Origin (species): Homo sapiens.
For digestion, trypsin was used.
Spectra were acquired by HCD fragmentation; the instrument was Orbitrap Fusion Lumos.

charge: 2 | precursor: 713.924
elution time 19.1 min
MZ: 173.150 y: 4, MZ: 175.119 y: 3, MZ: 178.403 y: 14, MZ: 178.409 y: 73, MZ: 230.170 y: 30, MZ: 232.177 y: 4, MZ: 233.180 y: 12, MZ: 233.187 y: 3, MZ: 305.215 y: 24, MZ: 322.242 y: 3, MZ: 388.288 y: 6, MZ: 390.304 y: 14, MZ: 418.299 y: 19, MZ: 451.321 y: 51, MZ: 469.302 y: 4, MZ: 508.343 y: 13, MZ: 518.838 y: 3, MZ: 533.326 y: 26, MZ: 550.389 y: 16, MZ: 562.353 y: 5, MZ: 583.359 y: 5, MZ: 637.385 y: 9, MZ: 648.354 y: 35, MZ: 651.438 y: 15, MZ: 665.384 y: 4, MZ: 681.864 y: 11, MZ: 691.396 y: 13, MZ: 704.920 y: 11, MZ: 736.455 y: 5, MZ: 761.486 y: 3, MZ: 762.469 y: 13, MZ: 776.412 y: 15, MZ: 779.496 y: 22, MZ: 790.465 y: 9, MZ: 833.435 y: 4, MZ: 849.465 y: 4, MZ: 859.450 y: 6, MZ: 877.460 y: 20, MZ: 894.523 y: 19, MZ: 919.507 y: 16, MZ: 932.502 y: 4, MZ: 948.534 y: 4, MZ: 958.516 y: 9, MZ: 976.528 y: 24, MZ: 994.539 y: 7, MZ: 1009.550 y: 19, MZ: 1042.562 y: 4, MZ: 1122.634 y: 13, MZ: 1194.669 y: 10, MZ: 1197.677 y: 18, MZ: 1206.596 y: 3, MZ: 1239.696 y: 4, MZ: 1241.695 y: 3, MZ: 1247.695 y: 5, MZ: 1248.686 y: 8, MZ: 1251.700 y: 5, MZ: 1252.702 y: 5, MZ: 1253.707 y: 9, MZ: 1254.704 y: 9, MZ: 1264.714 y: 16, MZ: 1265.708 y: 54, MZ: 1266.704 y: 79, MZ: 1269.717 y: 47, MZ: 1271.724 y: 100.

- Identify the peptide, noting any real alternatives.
  (+304.21)-IDDQTVK(+304.21)
Assignment confidence: 99%
Alternative assignments: nothing close

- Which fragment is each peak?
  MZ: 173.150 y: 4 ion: none, MZ: 175.119 y: 3 ion: none, MZ: 178.403 y: 14 ion: none, MZ: 178.409 y: 73 ion: none, MZ: 230.170 y: 30 ion: none, MZ: 232.177 y: 4 ion: none, MZ: 233.180 y: 12 ion: none, MZ: 233.187 y: 3 ion: none, MZ: 305.215 y: 24 ion: cleaved tag, MZ: 322.242 y: 3 ion: none, MZ: 388.288 y: 6 ion: none, MZ: 390.304 y: 14 ion: a1, MZ: 418.299 y: 19 ion: b1, MZ: 451.321 y: 51 ion: y1, MZ: 469.302 y: 4 ion: none, MZ: 508.343 y: 13 ion: none, MZ: 518.838 y: 3 ion: none, MZ: 533.326 y: 26 ion: b2, MZ: 550.389 y: 16 ion: y2, MZ: 562.353 y: 5 ion: none, MZ: 583.359 y: 5 ion: none, MZ: 637.385 y: 9 ion: none, MZ: 648.354 y: 35 ion: b3, MZ: 651.438 y: 15 ion: y3, MZ: 665.384 y: 4 ion: none, MZ: 681.864 y: 11 ion: none, MZ: 691.396 y: 13 ion: none, MZ: 704.920 y: 11 ion: prec-H2O²⁺, MZ: 736.455 y: 5 ion: none, MZ: 761.486 y: 3 ion: y4-H2O, MZ: 762.469 y: 13 ion: y4-NH3, MZ: 776.412 y: 15 ion: b4, MZ: 779.496 y: 22 ion: y4, MZ: 790.465 y: 9 ion: none, MZ: 833.435 y: 4 ion: none, MZ: 849.465 y: 4 ion: a5, MZ: 859.450 y: 6 ion: b5-H2O, MZ: 877.460 y: 20 ion: b5, MZ: 894.523 y: 19 ion: y5, MZ: 919.507 y: 16 ion: none, MZ: 932.502 y: 4 ion: none, MZ: 948.534 y: 4 ion: a6, MZ: 958.516 y: 9 ion: b6-H2O, MZ: 976.528 y: 24 ion: b6, MZ: 994.539 y: 7 ion: none, MZ: 1009.550 y: 19 ion: y6, MZ: 1042.562 y: 4 ion: none, MZ: 1122.634 y: 13 ion: none, MZ: 1194.669 y: 10 ion: none, MZ: 1197.677 y: 18 ion: none, MZ: 1206.596 y: 3 ion: none, MZ: 1239.696 y: 4 ion: none, MZ: 1241.695 y: 3 ion: none, MZ: 1247.695 y: 5 ion: none, MZ: 1248.686 y: 8 ion: none, MZ: 1251.700 y: 5 ion: none, MZ: 1252.702 y: 5 ion: none, MZ: 1253.707 y: 9 ion: none, MZ: 1254.704 y: 9 ion: none, MZ: 1264.714 y: 16 ion: none, MZ: 1265.708 y: 54 ion: none, MZ: 1266.704 y: 79 ion: none, MZ: 1269.717 y: 47 ion: none, MZ: 1271.724 y: 100 ion: none.

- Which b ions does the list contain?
  b1, b2, b3, b4, b5 and b6.